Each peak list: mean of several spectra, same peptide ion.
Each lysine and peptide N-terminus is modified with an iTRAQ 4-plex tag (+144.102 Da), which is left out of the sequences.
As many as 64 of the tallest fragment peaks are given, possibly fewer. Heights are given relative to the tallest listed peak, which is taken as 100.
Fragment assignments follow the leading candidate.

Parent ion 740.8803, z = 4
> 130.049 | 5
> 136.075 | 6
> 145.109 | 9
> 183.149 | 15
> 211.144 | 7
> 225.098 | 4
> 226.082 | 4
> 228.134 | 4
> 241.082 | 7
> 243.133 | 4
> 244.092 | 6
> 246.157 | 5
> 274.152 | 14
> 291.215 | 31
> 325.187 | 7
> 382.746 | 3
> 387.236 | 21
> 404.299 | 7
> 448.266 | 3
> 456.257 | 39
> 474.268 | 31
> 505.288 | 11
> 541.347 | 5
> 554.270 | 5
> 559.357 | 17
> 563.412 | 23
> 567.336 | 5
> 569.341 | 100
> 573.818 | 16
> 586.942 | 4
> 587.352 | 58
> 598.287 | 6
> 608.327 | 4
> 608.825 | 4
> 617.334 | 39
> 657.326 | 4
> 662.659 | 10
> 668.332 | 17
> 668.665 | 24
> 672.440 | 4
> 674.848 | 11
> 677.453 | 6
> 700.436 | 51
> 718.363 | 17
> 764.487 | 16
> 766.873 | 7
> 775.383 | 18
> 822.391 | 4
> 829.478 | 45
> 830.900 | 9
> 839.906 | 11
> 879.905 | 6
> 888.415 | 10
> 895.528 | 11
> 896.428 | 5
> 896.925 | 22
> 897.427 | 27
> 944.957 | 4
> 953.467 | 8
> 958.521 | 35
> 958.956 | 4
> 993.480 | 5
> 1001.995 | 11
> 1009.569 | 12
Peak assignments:
y1 +K 291.215
y2 +K 563.412
y3 +N 677.453
y4 +S 764.487
y4^2+ 382.746
y5 +M 895.528
y5^2+ 448.266
y6 +N 1009.569
y6^2+ 505.288
y7^2+ +H 573.818
y8^2+ +S 617.334
y9^2+ +D 674.848
y10^2+ +S 718.363
y11^2+ +N 775.383
y12^2+ +E 839.906
y13^2+ +N 896.925
y13^3+ 598.287
y14^2+ +L 953.467
y15^2+ +P 1001.995
y15^3+ 668.332
b1 +E 274.152
b2 +I 387.236
b3 +S 474.268
b4 +L 587.352
b5 +L 700.436
b6 +E 829.478
b7 +E 958.521
y8-H2O^2+ 608.327
y8-NH3^2+ 608.825
y11-NH3^2+ 766.873
y12-H2O^2+ 830.900
y13-NH3^2+ 888.415
y14-NH3^2+ 944.957
y15-NH3^2+ 993.480
b3-H2O 456.257
b4-H2O 569.341
a1 246.157
a4 559.357
a5 672.440
int PL-CO 183.149
int PL 211.144
int SH 225.098
int NE-H2O 226.082
int LN 228.134
int LE 243.133
int NE 244.092
int PLN 325.187
cleaved tag 145.109
y15^3+ M+1 668.665
y13^2+ M+1 897.427
Sequences that fit:
1) EISLLEEPLNENSDSHNMSNKK, 0.99
Explained intensity: 92%; Backbone bonds with an ion: 21 of 21; Order not shown by the fragments: none

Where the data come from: The origin of the sample is Plasmodium falciparum. Fragmentation = HCD.